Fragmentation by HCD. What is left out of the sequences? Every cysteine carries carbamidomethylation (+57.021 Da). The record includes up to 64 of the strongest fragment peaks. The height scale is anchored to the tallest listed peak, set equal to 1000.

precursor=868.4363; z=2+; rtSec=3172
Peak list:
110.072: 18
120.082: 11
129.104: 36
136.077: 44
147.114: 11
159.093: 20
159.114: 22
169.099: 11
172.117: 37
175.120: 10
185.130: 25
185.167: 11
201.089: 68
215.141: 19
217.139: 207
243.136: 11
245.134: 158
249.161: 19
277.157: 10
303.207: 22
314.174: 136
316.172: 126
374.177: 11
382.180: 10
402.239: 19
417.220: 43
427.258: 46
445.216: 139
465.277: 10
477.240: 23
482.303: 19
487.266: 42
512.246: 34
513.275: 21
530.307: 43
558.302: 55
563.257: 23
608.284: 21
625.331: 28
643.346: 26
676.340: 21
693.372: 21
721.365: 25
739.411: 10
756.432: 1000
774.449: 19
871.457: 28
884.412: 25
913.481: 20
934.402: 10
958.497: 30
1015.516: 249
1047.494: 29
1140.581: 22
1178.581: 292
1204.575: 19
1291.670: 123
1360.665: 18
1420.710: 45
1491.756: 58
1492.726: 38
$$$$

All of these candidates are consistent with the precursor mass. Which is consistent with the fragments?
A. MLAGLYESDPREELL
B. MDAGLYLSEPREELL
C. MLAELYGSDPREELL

C
Matching the b and y ions to the spectrum gives 7 for A, 1 for B and 13 for C.

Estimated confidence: 0.99
Annotation:
756.43 y6
871.46 y7
958.50 y8
1015.52 y9
1178.58 y10
1291.67 y11
1420.71 y12
1491.76 y13
245.13 b2
316.17 b3
445.22 b4
558.30 b5
721.37 b6
739.41 y6-NH3
217.14 a2
417.22 a4
530.31 a5
693.37 a6
185.13 internal LA
201.09 internal AE
215.14 internal EL-CO
243.14 internal EL
249.16 internal LY-CO
277.16 internal LY
314.17 internal LAE
427.26 internal LAEL
477.24 internal AELY
136.08 immonium Y